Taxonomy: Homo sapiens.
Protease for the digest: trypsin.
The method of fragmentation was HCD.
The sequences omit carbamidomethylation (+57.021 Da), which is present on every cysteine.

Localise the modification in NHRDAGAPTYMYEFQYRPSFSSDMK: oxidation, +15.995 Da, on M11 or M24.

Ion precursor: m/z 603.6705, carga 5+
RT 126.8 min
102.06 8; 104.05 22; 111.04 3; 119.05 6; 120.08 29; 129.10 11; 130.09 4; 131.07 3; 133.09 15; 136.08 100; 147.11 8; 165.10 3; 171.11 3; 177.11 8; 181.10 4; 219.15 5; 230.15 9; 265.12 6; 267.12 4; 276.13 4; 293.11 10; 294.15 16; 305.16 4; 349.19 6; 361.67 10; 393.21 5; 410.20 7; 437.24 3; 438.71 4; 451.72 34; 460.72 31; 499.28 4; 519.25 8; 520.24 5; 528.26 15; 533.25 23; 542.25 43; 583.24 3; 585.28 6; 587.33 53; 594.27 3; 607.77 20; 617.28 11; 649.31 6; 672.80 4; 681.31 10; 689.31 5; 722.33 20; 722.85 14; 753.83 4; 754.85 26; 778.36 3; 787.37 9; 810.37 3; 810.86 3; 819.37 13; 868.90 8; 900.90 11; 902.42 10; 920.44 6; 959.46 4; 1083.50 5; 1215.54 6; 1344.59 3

Position of the modification: M24. Written out: NHRDAGAPTYMYEFQYRPSFSSDM[Oxidation]K. The site that agrees with y2 at 294.15, b11++ at 607.77 and y12++ at 754.85 is M24 and not M11.

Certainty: 99%
Fragment annotation: imm. E (102.06) | imm. M (104.05) | imm. F (120.08) | y1-H2O (129.10) | y1-NH3 (130.09) | imm. Y (136.08) | y1 (147.11) | y2-CH4SO (230.15) | internal-TY (265.12) | internal-FQ (276.13) | internal-YE (293.11) | y2 (294.15) | b7++ (361.67) | b8++ (410.20) | b9-H2O++ (451.72) | b9++ (460.72) | b10-H2O++ (533.25) | b10++ (542.25) | y5 (583.24) | y10-CH4SO++ (585.28) | b5 (594.27) | b11++ (607.77) | y10++ (617.28) | y11-CH4SO++ (649.31) | y11-NH3++ (672.80) | y11++ (681.31) | b12++ (689.31) | b7 (722.33) | y12-CH4SO++ (722.85) | b13++ (753.83) | y12++ (754.85) | y13-CH4SO++ (787.37) | y13-H2O++ (810.37) | y13-H2O++ M+1 (810.86) | y13++ (819.37) | y14-CH4SO++ (868.90) | y14++ (900.90) | b9-H2O (902.42) | b9 (920.44) | b10 (1083.50) | y10-H2O (1215.54) | y11-NH3 (1344.59)